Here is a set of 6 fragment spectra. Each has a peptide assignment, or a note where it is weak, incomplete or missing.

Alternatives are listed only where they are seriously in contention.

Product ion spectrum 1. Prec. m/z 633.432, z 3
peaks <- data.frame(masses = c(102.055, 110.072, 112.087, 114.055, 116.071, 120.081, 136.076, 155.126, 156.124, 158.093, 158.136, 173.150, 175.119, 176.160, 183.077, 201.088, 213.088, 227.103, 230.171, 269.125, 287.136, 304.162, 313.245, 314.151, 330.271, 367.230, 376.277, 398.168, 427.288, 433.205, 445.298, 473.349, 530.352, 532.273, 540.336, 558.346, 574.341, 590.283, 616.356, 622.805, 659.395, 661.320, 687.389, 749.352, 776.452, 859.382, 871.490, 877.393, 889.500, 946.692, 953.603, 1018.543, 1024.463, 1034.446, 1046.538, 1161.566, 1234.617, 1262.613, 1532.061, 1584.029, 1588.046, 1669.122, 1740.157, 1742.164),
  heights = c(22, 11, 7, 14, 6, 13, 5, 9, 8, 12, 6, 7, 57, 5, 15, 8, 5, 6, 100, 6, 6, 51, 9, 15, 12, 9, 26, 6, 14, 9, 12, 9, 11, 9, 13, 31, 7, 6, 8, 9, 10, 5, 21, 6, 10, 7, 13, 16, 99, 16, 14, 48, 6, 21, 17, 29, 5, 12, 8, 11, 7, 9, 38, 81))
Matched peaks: 110.072 is imm. H | 230.171 is whole tag | 367.230 is b1+ | 376.277 is y1+ | 473.349 is y4++
Suggested sequence: [+229.1629]-HLK[+229.1629]DIK[+229.1629]VK[+229.1629] at M+1 (toss-up, 40%)

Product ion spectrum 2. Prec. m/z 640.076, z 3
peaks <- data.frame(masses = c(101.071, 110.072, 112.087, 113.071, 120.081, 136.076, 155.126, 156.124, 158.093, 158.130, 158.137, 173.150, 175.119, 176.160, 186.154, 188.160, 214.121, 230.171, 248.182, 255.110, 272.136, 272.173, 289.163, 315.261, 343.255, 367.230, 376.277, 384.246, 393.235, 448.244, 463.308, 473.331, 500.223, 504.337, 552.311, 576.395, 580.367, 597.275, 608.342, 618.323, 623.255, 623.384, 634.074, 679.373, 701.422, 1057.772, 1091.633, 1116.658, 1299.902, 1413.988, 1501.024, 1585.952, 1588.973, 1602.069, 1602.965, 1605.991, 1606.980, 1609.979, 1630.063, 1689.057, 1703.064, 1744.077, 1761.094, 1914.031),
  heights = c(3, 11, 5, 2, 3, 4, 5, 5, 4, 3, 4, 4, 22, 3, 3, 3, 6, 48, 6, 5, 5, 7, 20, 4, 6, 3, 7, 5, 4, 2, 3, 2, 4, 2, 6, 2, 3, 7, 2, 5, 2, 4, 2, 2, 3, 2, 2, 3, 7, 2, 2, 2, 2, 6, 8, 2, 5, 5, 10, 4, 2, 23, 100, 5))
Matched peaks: 112.087 is imm. R-NH3 | 158.093 is y1-NH3+ | 175.119 is y1+ | 230.171 is whole tag | 272.136 is y2-NH3+ | 289.163 is y2+ | 315.261 is a1+ | 343.255 is b1+ | 618.323 is y5+ | 634.074 is precursor-NH3+++ | 1057.772 is b3+ | 1299.902 is b5+
Suggested sequence: [+229.1629]-LK[+229.1629]K[+229.1629]LELSENR at M+1 (near certain, 99%)
Molecular formula: C77[13C]12H156N19[15N]3O23
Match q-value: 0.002
From protein: Acidic leucine-rich nuclear phosphoprotein 32 family member B (ANP32B, Q92688)

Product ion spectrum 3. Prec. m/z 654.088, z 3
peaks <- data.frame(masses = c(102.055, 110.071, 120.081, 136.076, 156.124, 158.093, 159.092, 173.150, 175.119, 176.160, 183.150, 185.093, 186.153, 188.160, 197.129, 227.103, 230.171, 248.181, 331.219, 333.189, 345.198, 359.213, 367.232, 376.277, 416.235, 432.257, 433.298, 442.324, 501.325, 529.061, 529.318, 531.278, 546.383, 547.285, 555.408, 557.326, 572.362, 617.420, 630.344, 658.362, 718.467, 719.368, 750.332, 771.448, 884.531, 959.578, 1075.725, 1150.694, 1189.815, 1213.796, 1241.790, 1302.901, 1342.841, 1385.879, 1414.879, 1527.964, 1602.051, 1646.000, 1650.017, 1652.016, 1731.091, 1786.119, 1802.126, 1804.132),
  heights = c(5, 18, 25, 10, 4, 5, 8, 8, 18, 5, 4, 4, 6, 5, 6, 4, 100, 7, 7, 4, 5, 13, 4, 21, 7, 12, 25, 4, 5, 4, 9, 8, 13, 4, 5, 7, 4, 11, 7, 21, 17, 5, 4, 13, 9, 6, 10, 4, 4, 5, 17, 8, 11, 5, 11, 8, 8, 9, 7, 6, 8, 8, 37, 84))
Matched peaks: 102.055 is imm. E | 230.171 is whole tag | 331.219 is a1+ | 359.213 is b1+ | 376.277 is y1+ | 416.235 is b2+ | 433.298 is y2+ | 501.325 is a3+ | 529.318 is b3+ | 546.383 is y3+ | 617.420 is y4+ | 658.362 is b4+ | 718.467 is y5+ | 771.448 is b5+ | 884.531 is b6+ | 1075.725 is y6+ | 1213.796 is a7+ | 1241.790 is b7+ | 1342.841 is b8+
Suggested sequence: [+229.1629]-EGLELLK[+229.1629]TAIGK[+229.1629] at M+1 (near certain, 99%)
Molecular formula: C81[13C]12H162N17[15N]3O24
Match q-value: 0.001
From protein: Alpha-enolase (ENO1, P06733)

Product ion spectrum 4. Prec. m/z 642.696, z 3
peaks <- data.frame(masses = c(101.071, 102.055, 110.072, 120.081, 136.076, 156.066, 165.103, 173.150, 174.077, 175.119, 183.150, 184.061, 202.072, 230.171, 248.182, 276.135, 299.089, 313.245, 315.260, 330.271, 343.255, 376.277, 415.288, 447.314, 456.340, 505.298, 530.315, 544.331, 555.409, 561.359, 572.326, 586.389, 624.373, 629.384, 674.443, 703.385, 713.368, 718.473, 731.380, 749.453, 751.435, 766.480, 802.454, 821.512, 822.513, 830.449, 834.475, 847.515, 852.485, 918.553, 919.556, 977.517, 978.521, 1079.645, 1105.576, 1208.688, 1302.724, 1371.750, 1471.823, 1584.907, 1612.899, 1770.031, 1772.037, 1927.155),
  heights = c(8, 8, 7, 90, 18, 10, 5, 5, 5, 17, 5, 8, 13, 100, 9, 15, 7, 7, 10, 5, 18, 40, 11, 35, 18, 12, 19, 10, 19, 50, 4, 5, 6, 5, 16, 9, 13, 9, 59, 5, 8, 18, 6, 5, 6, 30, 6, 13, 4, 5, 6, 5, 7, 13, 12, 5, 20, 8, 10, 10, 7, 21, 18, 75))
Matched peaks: 101.071 is imm. Q | 120.081 is imm. F | 230.171 is whole tag | 376.277 is y1+ | 447.314 is y2+ | 544.331 is y3-NH3+ | 561.359 is y3+ | 674.443 is y4+ | 703.385 is a4+ | 713.368 is b4-H2O+ | 731.380 is b4+ | 802.454 is a5+ | 821.512 is y5+ | 830.449 is b5+ | 977.517 is b6+ | 1105.576 is b7+
Suggested sequence: [+229.1629]-TDGK[+100.0160]VFQFLNAK[+229.1629] (very likely, 90%)
Molecular formula: C83[13C]8H142N18[15N]2O25
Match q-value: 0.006
From protein: Large ribosomal subunit protein eL24 (RPL24, P83731)

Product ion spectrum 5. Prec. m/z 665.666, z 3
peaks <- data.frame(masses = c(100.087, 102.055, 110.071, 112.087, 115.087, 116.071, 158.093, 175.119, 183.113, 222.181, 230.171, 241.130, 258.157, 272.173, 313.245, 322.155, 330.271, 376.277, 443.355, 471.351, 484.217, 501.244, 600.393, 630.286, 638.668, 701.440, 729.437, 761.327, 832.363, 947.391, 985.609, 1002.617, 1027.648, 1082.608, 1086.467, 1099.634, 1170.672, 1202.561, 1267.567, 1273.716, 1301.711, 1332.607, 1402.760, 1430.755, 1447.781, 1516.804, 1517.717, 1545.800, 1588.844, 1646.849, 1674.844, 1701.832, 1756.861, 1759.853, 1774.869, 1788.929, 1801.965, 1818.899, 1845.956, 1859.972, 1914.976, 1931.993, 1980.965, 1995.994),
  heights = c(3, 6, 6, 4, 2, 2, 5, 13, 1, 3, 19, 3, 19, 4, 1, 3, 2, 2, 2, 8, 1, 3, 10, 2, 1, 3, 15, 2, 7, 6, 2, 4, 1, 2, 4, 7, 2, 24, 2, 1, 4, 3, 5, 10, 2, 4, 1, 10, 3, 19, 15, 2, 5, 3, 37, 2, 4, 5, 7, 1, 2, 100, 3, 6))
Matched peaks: 102.055 is imm. E | 112.087 is imm. R-NH3 | 158.093 is y1-NH3+ | 175.119 is y1+ | 230.171 is whole tag | 258.157 is y2-CH4SO+ | 322.155 is y2+ | 330.271 is a1+ | 443.355 is a2+ | 471.351 is b2+ | 501.244 is y4-CH4SO+ | 600.393 is b3+ | 630.286 is y5-CH4SO+ | 701.440 is a4+ | 729.437 is b4+ | 761.327 is y6-CH4SO+ | 832.363 is y7-CH4SO+ | 947.391 is y8-CH4SO+ | 1082.608 is b7-NH3+ | 1099.634 is b7+ | 1170.672 is b8+ | 1202.561 is y10-CH4SO+ | 1273.716 is a9+ | 1301.711 is b9+ | 1402.760 is a10+ | 1430.755 is b10+
Suggested sequence: K[+229.1629]IEEVRDAMENEM[+15.9949]R (toss-up, 60%) or [+229.1629]-KIEEVRDAMENEM[+15.9949]R (long shot, 30%)
The doubt is over which residue is modified.
From protein: MICOS complex subunit MIC60 (IMMT, Q16891)

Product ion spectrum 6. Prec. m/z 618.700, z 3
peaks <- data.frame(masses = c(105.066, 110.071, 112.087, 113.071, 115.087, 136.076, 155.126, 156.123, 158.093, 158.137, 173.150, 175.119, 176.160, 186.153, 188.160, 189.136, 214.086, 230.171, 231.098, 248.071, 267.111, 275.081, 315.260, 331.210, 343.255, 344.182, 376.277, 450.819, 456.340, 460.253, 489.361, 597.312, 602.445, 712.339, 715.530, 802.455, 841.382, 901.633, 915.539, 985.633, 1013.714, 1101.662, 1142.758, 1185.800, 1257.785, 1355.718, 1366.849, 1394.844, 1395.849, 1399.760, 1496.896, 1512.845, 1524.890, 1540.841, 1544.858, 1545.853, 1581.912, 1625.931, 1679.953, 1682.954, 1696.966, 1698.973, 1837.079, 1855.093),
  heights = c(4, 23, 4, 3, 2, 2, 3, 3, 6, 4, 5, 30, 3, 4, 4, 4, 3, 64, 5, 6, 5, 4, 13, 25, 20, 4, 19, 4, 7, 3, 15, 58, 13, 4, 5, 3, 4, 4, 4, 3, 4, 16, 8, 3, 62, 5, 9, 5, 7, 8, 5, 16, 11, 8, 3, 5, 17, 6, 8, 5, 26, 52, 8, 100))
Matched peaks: 110.071 is imm. H | 112.087 is imm. R-NH3 | 158.093 is y1-NH3+ | 175.119 is y1+ | 230.171 is whole tag | 315.260 is a1+ | 331.210 is y3+ | 343.255 is b1+ | 450.819 is b4++ | 456.340 is b2+ | 460.253 is y4+ | 597.312 is y5+ | 712.339 is y6+ | 841.382 is y7+ | 1013.714 is b5+ | 1142.758 is b6+ | 1257.785 is b7+ | 1366.849 is a8+ | 1394.844 is b8+ | 1395.849 is b8+ 13C
Suggested sequence: [+229.1629]-IISK[+229.1629]IEN[+0.9840]HEGVR (near certain, 99%)
Molecular formula: C76[13C]8H142N20[15N]2O24
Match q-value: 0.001
From protein: Pyruvate kinase PKM (PKM, P14618)

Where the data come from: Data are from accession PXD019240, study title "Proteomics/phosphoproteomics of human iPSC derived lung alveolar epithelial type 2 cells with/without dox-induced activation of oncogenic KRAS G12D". Sample from Homo sapiens. The protein sample was treated with trypsin for digestion. MS used: Q Exactive HF-X. Processing: isotope clusters collapsed and converted to charge 1; other peaks left as measured.